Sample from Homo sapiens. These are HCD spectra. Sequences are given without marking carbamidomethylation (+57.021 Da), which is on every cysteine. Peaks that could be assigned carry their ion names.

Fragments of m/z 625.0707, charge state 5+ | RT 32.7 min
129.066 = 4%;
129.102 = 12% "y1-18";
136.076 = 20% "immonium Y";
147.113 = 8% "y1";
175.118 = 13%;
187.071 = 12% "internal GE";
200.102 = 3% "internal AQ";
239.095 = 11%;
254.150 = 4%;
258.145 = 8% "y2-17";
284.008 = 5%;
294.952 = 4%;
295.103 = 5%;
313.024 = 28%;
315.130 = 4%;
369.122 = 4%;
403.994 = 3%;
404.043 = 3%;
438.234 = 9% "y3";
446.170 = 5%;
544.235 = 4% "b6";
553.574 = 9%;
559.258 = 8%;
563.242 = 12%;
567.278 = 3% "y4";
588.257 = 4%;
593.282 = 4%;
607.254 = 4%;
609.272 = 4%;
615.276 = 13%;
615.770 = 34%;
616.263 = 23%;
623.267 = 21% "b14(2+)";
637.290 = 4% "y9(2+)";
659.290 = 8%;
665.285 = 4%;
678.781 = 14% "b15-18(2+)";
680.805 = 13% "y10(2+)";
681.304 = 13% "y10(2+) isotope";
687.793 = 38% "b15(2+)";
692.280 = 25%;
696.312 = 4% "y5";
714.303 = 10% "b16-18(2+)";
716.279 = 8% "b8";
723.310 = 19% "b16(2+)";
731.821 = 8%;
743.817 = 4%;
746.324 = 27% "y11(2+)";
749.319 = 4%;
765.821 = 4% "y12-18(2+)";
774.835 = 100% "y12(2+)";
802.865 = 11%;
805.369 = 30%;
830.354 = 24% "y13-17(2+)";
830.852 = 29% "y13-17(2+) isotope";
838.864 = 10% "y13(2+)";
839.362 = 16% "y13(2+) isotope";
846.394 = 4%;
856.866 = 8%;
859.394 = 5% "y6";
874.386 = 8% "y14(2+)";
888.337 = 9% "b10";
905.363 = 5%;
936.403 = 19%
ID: GGGEDKGDGDKSAAEAQGMSREEYEEYQK, high, 99%
Mods: none | Elemental formula: C126H193N37O54S | Precursor mass error: -1.4 ppm | Precursor neutral mass: 3120.317 Da